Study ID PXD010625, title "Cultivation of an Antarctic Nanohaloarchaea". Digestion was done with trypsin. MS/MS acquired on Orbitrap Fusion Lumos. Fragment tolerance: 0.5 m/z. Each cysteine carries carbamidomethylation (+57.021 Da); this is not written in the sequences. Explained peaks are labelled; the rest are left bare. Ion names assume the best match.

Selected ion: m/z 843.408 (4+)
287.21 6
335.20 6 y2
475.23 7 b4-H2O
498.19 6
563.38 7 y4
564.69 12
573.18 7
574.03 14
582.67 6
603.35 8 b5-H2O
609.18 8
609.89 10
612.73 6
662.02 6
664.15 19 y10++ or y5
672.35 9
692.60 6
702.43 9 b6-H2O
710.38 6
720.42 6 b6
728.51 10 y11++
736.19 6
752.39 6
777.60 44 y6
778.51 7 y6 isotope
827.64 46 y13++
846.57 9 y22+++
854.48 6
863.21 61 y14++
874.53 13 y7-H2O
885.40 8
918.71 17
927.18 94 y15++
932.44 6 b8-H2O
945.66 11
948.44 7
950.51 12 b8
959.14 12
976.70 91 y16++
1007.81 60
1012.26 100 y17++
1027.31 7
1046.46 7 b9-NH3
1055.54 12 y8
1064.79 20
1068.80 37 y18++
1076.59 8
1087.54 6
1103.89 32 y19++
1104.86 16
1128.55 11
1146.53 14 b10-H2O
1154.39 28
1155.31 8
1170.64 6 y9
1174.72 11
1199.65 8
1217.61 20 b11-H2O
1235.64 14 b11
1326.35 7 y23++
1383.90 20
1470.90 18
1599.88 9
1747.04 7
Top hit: EFTDQVDDLTALAVQAVVERDYDLTVECR (high, 99%)
Molecular formula: C144H228N38O53S
Theoretical neutral mass: 3369.6035 Da
Matched intensity: 63%
Bonds covered: 16 of 28
Observed mass: 3369.603 Da